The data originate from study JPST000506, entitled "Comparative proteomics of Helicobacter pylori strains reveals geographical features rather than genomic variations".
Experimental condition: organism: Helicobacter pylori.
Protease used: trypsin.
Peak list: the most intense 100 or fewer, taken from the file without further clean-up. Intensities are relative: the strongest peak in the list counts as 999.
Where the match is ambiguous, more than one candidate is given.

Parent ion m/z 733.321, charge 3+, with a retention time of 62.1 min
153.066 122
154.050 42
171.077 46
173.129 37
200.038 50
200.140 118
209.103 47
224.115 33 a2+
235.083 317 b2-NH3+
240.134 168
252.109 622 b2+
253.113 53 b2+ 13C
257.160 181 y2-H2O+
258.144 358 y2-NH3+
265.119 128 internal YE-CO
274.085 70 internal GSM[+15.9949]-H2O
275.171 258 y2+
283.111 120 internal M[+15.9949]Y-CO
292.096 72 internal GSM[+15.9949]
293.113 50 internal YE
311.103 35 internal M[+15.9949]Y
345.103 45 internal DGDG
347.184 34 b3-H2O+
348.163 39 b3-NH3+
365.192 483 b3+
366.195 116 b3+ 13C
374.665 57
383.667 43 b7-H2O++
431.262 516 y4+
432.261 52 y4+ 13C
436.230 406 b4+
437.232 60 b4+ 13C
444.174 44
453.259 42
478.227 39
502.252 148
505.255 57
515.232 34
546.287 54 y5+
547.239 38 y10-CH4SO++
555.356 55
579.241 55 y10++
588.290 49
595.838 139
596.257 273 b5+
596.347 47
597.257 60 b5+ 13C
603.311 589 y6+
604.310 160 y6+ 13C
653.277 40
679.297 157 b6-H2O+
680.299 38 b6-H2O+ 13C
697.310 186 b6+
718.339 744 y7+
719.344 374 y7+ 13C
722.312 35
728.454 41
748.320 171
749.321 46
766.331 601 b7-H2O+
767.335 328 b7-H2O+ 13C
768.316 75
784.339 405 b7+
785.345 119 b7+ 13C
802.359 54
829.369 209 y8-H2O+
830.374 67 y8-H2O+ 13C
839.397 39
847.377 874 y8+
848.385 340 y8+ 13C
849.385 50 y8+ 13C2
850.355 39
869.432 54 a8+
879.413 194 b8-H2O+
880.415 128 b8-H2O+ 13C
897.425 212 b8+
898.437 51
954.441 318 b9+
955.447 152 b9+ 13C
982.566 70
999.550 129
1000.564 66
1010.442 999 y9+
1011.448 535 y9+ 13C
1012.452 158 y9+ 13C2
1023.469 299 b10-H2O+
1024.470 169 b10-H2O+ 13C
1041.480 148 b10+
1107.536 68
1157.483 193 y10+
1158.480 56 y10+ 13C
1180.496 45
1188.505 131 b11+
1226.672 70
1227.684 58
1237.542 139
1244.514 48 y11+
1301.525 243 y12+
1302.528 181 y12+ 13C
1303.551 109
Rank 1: NHLAC[+57.0215]TSLGSM[+15.9949]YEDGDGVQK, 0.99
PTMs: carbamidomethylation on C5 and oxidation on M11; Monoisotopic mass: 2196.9416 Da; Matched intensity: 84%; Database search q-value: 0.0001; Precursor neutral mass: 2196.941 Da; Stretches of unproven order: N1-H2, G17-V18, Q19-K20